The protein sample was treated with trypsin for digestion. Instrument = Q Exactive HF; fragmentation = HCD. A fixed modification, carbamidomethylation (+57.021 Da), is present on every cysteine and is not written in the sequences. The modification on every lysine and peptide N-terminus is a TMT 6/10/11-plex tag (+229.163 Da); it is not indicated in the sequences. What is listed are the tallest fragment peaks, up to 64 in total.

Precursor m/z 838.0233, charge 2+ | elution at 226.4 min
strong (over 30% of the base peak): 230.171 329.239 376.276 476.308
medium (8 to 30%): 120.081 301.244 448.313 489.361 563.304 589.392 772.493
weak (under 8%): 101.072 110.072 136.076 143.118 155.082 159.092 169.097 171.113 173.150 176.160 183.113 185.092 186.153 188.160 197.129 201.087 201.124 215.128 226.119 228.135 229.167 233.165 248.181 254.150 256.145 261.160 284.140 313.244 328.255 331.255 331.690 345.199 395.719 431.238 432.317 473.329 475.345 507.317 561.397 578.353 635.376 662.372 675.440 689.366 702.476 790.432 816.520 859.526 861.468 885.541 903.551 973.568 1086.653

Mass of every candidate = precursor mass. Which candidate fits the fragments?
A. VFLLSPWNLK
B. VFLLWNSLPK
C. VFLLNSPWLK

C fits best. A count of matched b and y ions gives 8 for A, 8 for B and 13 for C.

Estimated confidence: 0.99
Marked peaks: 376.28 = y1, 489.36 = y2, 675.44 = y3, 772.49 = y4, 859.53 = y5, 973.57 = y6, 1086.65 = y7, 329.24 = b1, 476.31 = b2, 589.39 = b3, 702.48 = b4, 816.52 = b5, 903.55 = b6, 885.54 = b6-H2O, 301.24 = a1, 448.31 = a2, 561.40 = a3, 185.09 = SP internal, 228.14 = LN internal, 233.17 = FL-CO internal, 256.15 = PW-CO internal, 261.16 = FL internal, 284.14 = PW internal, 120.08 = imm. F, 159.09 = imm. W, 230.17 = intact tag